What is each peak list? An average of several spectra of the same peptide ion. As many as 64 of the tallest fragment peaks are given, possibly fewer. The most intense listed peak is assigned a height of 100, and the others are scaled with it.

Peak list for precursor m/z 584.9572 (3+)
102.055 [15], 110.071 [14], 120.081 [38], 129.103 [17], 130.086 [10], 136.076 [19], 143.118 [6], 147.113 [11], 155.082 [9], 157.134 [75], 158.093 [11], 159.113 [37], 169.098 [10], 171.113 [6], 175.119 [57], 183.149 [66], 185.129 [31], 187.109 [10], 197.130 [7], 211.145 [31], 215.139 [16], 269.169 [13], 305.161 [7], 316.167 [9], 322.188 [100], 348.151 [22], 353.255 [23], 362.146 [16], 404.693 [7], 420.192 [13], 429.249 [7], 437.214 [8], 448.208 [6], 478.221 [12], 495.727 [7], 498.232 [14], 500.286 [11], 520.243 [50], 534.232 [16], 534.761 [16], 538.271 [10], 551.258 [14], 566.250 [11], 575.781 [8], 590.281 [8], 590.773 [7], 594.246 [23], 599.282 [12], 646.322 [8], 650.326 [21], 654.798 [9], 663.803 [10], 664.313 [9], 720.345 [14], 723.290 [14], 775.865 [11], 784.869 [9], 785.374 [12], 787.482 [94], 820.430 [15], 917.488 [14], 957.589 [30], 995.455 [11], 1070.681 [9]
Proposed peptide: ALELEEIPGIVNDFR with a potassium ion in place of a proton (+37.956 Da) (unlocalised), confident
Taxon: Escherichia coli
Labelled peaks: 102.055 imm(E) | 120.081 imm(F) | 143.118 int(GI-CO) | 155.082 int(PG) | 157.134 a2 | 158.093 y1-NH3 | 171.113 int(GI) | 175.119 y1 | 183.149 int(IP-CO) | 185.129 b2 | 211.145 int(IP) | 305.161 y2-NH3 | 322.188 y2 | 420.192 y3-NH3 | 437.214 y3 | 534.232 y4-NH3 | 551.258 y4 | 566.250 a5 | 594.246 b5 | 650.326 y5 | 654.798 y11-H2O²⁺ | 663.803 y11²⁺ | 664.313 y11²⁺+i | 720.345 y12²⁺ | 723.290 b6 | 775.865 y13-H2O²⁺ | 784.869 y13²⁺ | 785.374 y13²⁺+i | 820.430 y7 | 917.488 y8

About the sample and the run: The sample material stems from Escherichia coli. MS/MS fragmentation: HCD.